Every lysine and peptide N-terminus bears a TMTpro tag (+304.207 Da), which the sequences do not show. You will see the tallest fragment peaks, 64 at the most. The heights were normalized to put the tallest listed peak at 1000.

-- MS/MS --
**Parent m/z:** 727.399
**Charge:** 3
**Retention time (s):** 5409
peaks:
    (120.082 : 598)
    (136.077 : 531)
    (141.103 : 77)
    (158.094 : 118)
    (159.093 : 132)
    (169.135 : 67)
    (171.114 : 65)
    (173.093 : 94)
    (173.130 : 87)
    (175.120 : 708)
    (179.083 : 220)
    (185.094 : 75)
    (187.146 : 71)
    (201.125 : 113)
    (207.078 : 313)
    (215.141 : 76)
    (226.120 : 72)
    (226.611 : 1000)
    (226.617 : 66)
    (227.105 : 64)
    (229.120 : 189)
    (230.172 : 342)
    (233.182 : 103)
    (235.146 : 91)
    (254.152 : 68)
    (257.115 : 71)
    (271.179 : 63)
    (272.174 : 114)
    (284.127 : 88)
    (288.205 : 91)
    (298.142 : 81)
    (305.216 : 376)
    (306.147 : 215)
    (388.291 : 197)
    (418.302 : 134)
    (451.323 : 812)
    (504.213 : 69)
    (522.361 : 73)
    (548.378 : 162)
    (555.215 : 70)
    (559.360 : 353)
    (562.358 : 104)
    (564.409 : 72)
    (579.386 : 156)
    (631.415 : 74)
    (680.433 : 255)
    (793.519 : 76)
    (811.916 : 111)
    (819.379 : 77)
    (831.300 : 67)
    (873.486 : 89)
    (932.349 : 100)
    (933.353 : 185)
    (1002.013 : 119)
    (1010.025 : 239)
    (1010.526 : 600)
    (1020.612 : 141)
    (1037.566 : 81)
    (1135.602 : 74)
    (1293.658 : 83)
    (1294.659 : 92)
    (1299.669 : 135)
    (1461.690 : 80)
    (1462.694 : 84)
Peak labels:
y1	175.120
imm F	120.082
cleaved tag	305.216
y5	559.360
b1	418.302
y1-NH3	158.094
y2	288.205
y8	873.486
y2-NH3	271.179
Ranking: {"LEVERDNFAQDLGTLR": 0.90}
Elemental formula: C88[13C]7H155N25[15N]2O31 | Theoretical neutral mass: 2179.1558 Da | Matched intensity: 22% | Bond coverage: 5 of 15 | Source protein: Glial fibrillary acidic protein (Gfap, P03995) | Protein positions: 134-149 | Species: Mus musculus | Neutral mass: 2179.175 Da | Order not shown by the fragments: E2-F8, A9-D11, L12-T14

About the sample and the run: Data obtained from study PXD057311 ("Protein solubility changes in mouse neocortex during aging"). The sample analysed here came from Mus musculus. Neocortex tissue fractions run on short gels, in-gel trypsin digestion, TMT 18-plex labelling, pooling, basic pH reverse phase fractionation, nano C18 LC-MS/MS (90 min gradient) in data-dependent HCD mode on an Orbitrap. Experimental condition: run type: fraction series; material: neocortex; fraction: basic pH fraction 54. Cleavage enzyme: trypsin. Instrument: Orbitrap Exploris 480 (fragmentation by HCD).